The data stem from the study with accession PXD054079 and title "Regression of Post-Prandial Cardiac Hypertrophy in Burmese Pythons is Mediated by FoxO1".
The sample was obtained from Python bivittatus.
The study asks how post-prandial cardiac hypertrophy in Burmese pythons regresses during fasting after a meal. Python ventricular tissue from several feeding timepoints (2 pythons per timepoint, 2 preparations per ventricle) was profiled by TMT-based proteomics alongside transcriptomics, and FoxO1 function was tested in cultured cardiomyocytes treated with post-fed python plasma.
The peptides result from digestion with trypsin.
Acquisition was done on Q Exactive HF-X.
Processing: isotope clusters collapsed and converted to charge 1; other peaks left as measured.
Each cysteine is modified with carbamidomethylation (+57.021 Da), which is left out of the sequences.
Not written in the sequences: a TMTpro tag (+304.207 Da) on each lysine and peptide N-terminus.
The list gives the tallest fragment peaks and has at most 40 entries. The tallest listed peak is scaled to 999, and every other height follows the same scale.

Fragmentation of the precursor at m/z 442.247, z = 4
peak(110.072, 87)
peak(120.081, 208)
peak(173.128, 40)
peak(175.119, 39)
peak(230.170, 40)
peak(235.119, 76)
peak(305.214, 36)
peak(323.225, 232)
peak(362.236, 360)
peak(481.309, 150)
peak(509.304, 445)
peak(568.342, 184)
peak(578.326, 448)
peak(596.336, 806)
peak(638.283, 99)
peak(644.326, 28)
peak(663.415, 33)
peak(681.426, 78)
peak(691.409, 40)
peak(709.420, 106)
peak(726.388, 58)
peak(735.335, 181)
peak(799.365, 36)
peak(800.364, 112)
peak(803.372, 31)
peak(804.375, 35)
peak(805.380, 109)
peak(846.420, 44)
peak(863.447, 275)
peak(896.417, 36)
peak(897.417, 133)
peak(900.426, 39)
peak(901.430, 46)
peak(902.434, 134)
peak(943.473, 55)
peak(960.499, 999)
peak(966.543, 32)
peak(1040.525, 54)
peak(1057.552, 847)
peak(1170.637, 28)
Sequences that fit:
* GFSILDPTRWNR (very likely)
Mods: only the fixed ones
Calculated monoisotopic mass: 1764.9596 Da
Cleavages seen: 5 of 11
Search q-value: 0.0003
From protein: Rho guanine nucleotide exchange factor 1 isoform X1 (ARHGEF1, A0A9F5MYF9)
Residues: 305-316
Protein's organism: Python bivittatus
Matched peaks: y8 = 1057.552, b3 = 596.336, b3-H2O = 578.326, b2 = 509.304, b1 = 362.236, F immonium = 120.081, a3 = 568.342, a2 = 481.309, b4 = 709.420, a4 = 681.426, y8-NH3 = 1040.525, b4-H2O = 691.409, y1 = 175.119, intact tag = 305.214, y9 = 1170.637